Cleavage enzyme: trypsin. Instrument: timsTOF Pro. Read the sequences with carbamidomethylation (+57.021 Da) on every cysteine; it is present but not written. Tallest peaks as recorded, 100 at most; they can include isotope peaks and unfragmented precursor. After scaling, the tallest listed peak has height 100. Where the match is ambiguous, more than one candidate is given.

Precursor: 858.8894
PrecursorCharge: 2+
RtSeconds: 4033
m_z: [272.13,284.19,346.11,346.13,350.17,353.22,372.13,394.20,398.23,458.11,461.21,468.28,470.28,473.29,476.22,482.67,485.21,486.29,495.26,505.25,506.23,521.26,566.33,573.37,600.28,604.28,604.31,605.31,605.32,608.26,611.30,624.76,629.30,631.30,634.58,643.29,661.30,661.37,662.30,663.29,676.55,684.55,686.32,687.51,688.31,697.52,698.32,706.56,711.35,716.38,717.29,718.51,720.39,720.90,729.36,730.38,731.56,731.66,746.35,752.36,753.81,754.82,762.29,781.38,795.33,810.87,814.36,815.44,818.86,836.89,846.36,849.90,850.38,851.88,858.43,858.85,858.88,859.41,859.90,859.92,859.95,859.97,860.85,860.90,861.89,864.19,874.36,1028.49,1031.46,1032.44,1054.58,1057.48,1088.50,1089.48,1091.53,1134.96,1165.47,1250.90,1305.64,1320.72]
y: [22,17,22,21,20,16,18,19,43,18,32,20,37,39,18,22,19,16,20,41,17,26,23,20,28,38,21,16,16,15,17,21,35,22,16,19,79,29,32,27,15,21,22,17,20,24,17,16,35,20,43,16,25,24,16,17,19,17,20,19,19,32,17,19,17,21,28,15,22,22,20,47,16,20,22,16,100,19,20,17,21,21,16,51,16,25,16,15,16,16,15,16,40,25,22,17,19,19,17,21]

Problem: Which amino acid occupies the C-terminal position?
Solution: R, that is, arginine.

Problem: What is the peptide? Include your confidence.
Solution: VLANACGPCIGQWDR, 0.99

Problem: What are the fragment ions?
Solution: y(2)-H2O (272.13), b(3) (284.19), b(4) (398.23), y(3) (476.22), y(4) (604.28), b(6)-H2O (611.30), y(10)^2+ (624.76), b(6) (629.30), y(5)-H2O (643.29), y(5) (661.30), y(5) 13C (662.30), b(7) (686.32), y(12)^2+ (717.29), precursor-H2O^2+ (849.90), precursor-NH3^2+ (850.38), y(8) (1031.46), y(9) (1088.50)

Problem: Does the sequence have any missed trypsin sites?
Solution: It has none.

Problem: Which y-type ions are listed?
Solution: y3, y4, y5, y8, y9, y10 and y12.

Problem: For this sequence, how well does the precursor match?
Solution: The calculated m/z comes out at 858.9009, for an error of -13.4 ppm.

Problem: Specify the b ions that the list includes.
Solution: b3, b4, b6 and b7.